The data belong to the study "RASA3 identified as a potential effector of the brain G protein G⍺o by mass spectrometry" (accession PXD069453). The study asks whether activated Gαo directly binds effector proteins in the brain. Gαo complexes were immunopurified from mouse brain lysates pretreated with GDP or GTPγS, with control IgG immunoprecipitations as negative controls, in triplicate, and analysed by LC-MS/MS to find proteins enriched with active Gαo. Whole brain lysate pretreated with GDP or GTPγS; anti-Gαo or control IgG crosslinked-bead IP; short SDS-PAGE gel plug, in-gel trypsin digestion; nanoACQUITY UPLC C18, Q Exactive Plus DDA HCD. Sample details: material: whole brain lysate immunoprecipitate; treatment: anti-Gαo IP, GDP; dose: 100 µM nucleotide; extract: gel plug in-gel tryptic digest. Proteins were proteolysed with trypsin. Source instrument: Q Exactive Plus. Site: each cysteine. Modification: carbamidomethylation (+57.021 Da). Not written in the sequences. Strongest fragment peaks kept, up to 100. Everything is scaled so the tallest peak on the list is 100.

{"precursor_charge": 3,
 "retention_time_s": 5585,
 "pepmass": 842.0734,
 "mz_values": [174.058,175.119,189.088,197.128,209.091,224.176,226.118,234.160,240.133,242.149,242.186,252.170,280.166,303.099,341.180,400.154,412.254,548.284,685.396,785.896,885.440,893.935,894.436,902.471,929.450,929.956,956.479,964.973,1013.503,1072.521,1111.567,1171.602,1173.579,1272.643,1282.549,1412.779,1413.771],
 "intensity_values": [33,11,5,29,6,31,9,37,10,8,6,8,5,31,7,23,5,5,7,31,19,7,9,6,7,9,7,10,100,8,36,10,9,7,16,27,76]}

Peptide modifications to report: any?
Yes, specifically acetylation on the N-terminus.

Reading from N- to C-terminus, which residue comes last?
R, arginine.

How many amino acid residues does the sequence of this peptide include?
25 residues.

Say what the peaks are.
b1+ = 174.058, y1+ = 175.119, int. PV = 197.128, int. PAA = 240.133, b2+ = 303.099, int. PAAT = 341.180, b3+ = 400.154, y5+ = 548.284, y16++ = 785.896, y9-NH3+ = 885.440, y18++ = 893.935, y18++ 13C = 894.436, y9+ = 902.471, y19++ = 929.450, y19++ 13C = 929.956, y20++ = 964.973, y21++ = 1013.503, y23++ = 1111.567, y12+ = 1171.602

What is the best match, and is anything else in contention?
[+42.0106]-MEPVPAATDGGERPATPSGLSASQR
Match probability: 99%